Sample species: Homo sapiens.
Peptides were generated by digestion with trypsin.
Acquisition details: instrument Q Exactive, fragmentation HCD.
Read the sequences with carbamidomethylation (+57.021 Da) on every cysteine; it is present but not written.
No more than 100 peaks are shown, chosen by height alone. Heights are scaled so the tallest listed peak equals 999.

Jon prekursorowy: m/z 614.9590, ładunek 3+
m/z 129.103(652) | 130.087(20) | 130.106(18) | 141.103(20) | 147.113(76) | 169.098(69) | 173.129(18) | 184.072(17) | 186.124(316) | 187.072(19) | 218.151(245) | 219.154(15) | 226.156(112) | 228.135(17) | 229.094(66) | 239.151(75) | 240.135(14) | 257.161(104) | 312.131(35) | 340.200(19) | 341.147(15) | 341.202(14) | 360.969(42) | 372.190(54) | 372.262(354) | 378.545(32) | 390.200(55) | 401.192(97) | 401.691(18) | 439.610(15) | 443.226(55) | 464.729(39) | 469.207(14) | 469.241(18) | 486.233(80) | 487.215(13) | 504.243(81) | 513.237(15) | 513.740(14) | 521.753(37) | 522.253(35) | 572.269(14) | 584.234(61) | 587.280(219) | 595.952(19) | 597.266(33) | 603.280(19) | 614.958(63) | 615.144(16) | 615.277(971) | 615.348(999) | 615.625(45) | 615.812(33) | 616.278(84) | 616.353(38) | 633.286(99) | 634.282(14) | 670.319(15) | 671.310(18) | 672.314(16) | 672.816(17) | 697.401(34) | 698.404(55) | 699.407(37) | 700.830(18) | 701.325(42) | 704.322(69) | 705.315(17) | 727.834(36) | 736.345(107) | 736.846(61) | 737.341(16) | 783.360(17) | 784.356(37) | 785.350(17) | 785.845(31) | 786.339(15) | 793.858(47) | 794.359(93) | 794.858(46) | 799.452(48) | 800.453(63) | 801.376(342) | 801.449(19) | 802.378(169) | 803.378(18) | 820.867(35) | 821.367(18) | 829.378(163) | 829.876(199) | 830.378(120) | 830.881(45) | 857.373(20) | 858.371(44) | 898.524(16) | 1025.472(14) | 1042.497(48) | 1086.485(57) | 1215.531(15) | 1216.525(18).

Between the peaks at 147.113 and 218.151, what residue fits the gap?
The gap amounts to 71.038; the matching residue is alanine (A) at residue mass 71.037.

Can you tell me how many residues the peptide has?
Peptide length = 19 residues.

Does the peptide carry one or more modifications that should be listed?
No modification to report.

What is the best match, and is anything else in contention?
GKADAGKEGNNPAENGDAK [high, 99%]

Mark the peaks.
129.103 → y(1)-18
130.087 → y(1)-17
130.106 → y(1)-18 M+1
147.113 → y(1)
169.098 → b(2)-17
186.124 → b(2)
187.072 → int AD
218.151 → y(2)
219.154 → y(2) M+1
229.094 → int NN
239.151 → b(3)-18
240.135 → b(3)-17
257.161 → b(3)
372.190 → b(4)
390.200 → y(4)
401.192 → y(8)^2
401.691 → y(8)^2 M+1
443.226 → b(5)
464.729 → b(10)^2
469.207 → int PAENG
486.233 → y(5)-18
487.215 → y(5)-17
504.243 → y(5)
513.237 → b(11)-17^2
513.740 → b(11)-17^2 M+1
521.753 → b(11)^2
522.253 → b(11)^2 M+1
584.234 → int PAENGD
595.952 → y(18)^3
614.958 → p^3
633.286 → y(6)
670.319 → b(14)^2
700.830 → y(14)^2
704.322 → y(7)
727.834 → y(15)-17^2
736.345 → y(15)^2
736.846 → y(15)^2 M+1
783.360 → y(8)-18
784.356 → y(8)-17
793.858 → y(16)^2
801.376 → y(8)
802.378 → y(8) M+1
803.378 → y(8) M+2
820.867 → y(17)-17^2
821.367 → y(17)-17^2 M+1
829.378 → y(17)^2
829.876 → y(17)^2 M+1
830.378 → y(17)^2 M+2
830.881 → y(17)^2 M+3
1025.472 → b(11)-17
1042.497 → b(11)
1086.485 → y(11)
1215.531 → y(12)
1216.525 → y(12) M+1